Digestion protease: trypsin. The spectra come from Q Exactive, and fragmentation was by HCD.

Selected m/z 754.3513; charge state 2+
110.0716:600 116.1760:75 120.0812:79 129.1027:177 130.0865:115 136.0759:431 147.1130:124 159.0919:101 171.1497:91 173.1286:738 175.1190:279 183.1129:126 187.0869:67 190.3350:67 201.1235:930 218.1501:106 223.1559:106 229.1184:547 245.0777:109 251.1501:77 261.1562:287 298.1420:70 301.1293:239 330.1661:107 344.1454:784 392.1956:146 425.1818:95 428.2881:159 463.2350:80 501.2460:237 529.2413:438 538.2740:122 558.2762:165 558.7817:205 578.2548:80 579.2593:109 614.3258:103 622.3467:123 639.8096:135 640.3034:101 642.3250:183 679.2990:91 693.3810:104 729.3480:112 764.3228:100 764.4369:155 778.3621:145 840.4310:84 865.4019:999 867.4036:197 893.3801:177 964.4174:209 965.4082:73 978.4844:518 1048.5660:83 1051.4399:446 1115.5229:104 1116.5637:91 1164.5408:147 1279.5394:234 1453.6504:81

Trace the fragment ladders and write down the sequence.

With a charge of 2+, the precursor at m/z 754.3513 amounts to 1506.688 Da as a neutral molecule.

Starting from water plus a proton (19.018), the y series reads from the C-terminus:
y1 147.1130: +128.0952 = K
y? 261.1562: +114.0432 = tentatively N, or G + G
y? 392.1956: +131.0394 = M
y? 463.2350: +71.0394 = A
y? 578.2548: +115.0198 = D
y? 893.3801: +315.1253 = possibly E + W (order not shown)
y? 964.4174: +71.0373 = A
y? 1051.4399: +87.0225 = S
y? 1164.5408: +113.1009 = L/I
Difference between MH+ and the last y ion: 343.15 = a gap (residues unknown)

With a proton (1.007) as the starting point, the b ladder from the N-terminus reads:
b2 229.1184: +228.1111 = possibly D + L/I, or E + V, or M + P (order not shown)
b3 344.1454: +115.0270 = D

These singly charged ions give only part of the sequence: (228.1111 Da)DLSA(315.1253 Da)DAM(114.0432 Da)K. Leu and Ile weigh the same, so both are written L.

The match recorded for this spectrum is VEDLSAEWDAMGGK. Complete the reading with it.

VE accounts for the 228.1111 gap (calc. 228.111).
EW accounts for the 315.1253 gap (calc. 315.122).
GG accounts for the 114.0432 gap (calc. 114.043).
Whole peptide: calculated 1506.666 Da, measured 1506.688.

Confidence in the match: 0.99
Labelled peaks: 129.10 (y(1)-H2O) | 130.09 (y(1)-NH3) | 147.11 (y(1)) | 159.09 (immonium W) | 201.12 (a(2)) | 229.12 (b(2)) | 261.16 (y(3)) | 344.15 (b(3)) | 392.20 (y(4)) | 463.24 (y(5)) | 578.25 (y(6)) | 893.38 (y(8)) | 964.42 (y(9)) | 1051.44 (y(10)) | 1164.54 (y(11))